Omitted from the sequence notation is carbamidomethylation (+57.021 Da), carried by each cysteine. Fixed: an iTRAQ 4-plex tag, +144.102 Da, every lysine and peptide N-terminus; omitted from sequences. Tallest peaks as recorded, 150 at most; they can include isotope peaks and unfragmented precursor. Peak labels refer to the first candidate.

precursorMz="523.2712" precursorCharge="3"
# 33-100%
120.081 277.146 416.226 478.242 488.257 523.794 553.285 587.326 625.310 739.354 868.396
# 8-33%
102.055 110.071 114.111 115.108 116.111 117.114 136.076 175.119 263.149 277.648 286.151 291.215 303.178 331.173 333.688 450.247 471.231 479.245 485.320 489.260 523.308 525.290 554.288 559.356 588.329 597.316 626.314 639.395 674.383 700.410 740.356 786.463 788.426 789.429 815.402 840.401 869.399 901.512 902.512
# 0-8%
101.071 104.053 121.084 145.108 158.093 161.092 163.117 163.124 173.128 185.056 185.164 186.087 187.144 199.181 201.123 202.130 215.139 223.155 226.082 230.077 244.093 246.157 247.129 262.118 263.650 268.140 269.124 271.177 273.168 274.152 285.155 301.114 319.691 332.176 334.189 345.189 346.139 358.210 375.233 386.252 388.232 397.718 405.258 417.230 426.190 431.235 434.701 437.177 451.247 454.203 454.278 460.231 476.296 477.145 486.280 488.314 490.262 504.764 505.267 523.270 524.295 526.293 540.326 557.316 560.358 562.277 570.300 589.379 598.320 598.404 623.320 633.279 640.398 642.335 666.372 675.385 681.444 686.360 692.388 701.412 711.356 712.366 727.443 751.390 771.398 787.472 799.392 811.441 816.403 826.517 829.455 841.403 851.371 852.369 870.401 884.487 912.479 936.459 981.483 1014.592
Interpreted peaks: [(175.119, "y1 +R"), (303.178, "y2 +Q"), (431.235, "y3 +Q"), (488.257, "y4 +G"), (587.326, "y5 +V"), (700.410, "y6 +L"), (829.455, "y7 +E"), (202.130, "b1 +G"), (331.173, "b2 +E"), (478.242, "b3 +F"), (625.310, "b4 +F"), (739.354, "b5 +N"), (868.396, "b6 +E"), (981.483, "b7 +L"), (158.093, "y1-17"), (286.151, "y2-17"), (471.231, "y4-17"), (570.300, "y5-17"), (811.441, "y7-18"), (460.231, "b3-18"), (851.371, "b6-17"), (450.247, "a3"), (597.316, "a4"), (711.356, "a5"), (840.401, "a6"), (523.270, "precursor(3+)"), (186.087, "internal-GQ"), (226.082, "internal-NE-18"), (244.093, "internal-NE"), (262.118, "internal-FN"), (285.155, "internal-VGQ"), (101.071, "immonium Q"), (102.055, "immonium E"), (120.081, "immonium F"), (145.108, "intact tag"), (114.111, "reporter"), (115.108, "reporter"), (116.111, "reporter"), (117.114, "reporter"), (121.084, "immonium F isotope"), (332.176, "b2 isotope"), (451.247, "a3 isotope"), (479.245, "b3 isotope"), (489.260, "y4 isotope"), (490.262, "y4 2nd isotope"), (588.329, "y5 isotope"), (598.320, "a4 isotope"), (626.314, "b4 isotope"), (701.412, "y6 isotope"), (712.366, "a5 isotope"), (740.356, "b5 isotope"), (841.403, "a6 isotope"), (852.369, "b6-17 isotope"), (869.399, "b6 isotope"), (870.401, "b6 2nd isotope")]
Suggested sequence: GEFFNELVGQQR - very high, 99%
Formula: C67[13C]3H106N19[15N]O21; Precursor error: +0.3 ppm; Matched intensity: 56%

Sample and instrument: The origin of the sample is Mus musculus. Recorded for this sample: material: sperm; itraq mix: Cmtm4 knockout and wild type. Protein cleavage by trypsin. Run on Q Exactive.